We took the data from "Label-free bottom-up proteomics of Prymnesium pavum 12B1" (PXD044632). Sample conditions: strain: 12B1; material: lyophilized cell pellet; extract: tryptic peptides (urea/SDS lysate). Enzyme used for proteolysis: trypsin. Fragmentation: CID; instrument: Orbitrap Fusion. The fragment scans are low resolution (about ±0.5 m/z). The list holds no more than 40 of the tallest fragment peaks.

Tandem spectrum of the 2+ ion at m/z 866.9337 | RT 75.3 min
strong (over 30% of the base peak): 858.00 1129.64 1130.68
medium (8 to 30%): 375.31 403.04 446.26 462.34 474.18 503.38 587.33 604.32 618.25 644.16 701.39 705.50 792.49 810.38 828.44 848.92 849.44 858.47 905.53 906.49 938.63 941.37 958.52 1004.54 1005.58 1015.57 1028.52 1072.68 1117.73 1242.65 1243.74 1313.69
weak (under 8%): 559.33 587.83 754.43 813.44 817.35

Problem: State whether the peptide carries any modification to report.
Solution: Negative.

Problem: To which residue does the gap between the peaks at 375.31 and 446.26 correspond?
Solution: The gap equals 70.95 and corresponds to alanine (A), which has a residue mass of 71.04.

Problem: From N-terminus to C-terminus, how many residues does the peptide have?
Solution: It contains 18 residues.

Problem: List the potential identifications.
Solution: EGAEASALVLSSDGATVR (firm)

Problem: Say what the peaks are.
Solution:
ion	m/z
prec-H2O++	858.00
y9	905.53
y8	792.49
y9 M+1	906.49
y5	503.38
b9	828.44
b9-H2O	810.38
y10	1004.54
y11	1117.73
b11	1028.52
y6	618.25
y4	446.26
a8	701.39
y3	375.31
y7	705.50
y10 M+1	1005.58
y11++	559.33

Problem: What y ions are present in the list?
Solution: y3, y4, y5, y6, y7, y8, y9, y10 and y11.

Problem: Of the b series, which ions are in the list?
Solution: b9 and b11.

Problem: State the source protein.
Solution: FAD dependent oxidoreductase domain-containing protein (AB1Y20_021284, A0AB34JLK5), residues 217 to 234.